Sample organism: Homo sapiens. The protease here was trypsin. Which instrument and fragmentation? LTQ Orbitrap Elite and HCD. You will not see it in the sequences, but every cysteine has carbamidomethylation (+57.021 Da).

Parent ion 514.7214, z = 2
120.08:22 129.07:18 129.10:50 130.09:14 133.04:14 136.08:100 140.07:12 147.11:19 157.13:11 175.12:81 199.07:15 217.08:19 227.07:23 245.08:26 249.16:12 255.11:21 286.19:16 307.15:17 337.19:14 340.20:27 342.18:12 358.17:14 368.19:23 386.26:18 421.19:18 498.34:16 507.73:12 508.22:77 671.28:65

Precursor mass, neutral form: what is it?
1027.428 Da, from (m/z − 1.00728) × 2.

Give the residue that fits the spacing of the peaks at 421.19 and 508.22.
The observed gap, 87.03, agrees with the residue mass of serine (S), 87.03.

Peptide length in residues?
Peptide length = 8 residues.

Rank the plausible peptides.
EDLYSNCK [near certain, 99%]

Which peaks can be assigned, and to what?
136.08: Imm-Y | 508.22: y4+ | 671.28: y5+ | 129.10: y1-H2O+ | 245.08: b2+ | 227.07: b2-H2O+ | 147.11: y1+ | 217.08: a2+ | 421.19: y3+ | 307.15: y2+ | 130.09: y1-NH3+ | 133.04: Imm-C(cam)

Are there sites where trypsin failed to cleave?
Zero.